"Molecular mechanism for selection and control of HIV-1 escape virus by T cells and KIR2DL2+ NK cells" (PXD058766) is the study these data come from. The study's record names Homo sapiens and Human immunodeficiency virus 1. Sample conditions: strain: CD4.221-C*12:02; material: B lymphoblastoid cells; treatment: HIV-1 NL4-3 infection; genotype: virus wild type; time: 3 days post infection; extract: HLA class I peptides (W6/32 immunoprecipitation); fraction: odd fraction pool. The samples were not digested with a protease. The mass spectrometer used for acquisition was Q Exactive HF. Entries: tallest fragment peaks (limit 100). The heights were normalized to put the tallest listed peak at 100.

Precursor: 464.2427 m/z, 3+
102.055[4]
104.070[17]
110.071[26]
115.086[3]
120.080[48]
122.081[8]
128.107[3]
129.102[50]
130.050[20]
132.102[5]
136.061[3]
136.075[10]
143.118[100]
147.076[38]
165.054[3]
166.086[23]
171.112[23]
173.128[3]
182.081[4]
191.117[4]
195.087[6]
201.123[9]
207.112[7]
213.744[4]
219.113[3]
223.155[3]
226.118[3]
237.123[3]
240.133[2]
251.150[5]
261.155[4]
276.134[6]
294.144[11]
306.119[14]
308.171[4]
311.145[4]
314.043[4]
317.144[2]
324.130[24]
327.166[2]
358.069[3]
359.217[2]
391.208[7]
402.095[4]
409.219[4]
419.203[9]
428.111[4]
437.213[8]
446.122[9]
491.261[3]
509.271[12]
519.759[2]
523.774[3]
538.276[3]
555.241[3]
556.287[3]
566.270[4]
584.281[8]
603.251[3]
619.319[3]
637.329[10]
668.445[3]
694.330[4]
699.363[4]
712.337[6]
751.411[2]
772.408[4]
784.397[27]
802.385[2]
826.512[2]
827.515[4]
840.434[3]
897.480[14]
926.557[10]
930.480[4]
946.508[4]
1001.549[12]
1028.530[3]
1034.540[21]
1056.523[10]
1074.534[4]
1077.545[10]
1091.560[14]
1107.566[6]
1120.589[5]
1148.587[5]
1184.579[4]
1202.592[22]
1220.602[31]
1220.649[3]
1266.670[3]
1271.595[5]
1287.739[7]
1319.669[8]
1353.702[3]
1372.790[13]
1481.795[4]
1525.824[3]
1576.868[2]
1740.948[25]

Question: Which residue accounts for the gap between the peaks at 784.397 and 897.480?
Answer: Spacing 113.083 -> leucine or isoleucine (L/I), residue mass 113.084.

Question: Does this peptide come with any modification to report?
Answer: Negative.

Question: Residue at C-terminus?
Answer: That is glutamine (Q).

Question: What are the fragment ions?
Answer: 147.076 = y1 +Q, 294.144 = y2 +F, 509.271 = y4 +KS, 637.329 = y5 +Q, 784.397 = y6 +F, 897.480 = y7 +L, 1034.540 = y8 +H, 1091.560 = y9 +G, 1220.602 = y10 +E, 1319.669 = y11 +V, 171.112 = b2 +AV, 130.050 = y1-NH3, 276.134 = y2-H2O, 491.261 = y4-H2O, 619.319 = y5-H2O, 1074.534 = y9-NH3, 1202.592 = y10-H2O, 143.118 = a2, 195.087 = internal GH, 223.155 = internal HL-CO, 251.150 = internal HL, 306.119 = internal EGH-H2O, 308.171 = internal GHL, 324.130 = internal EGH, 437.213 = internal EGHL, 102.055 = Imm-E, 110.071 = Imm-H, 120.080 = Imm-F

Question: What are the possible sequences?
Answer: AVEGHLFQKSFQ (high)

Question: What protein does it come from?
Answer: Teneurin-2 (TENM2, Q9NT68, Homo sapiens), residues 1104 to 1115.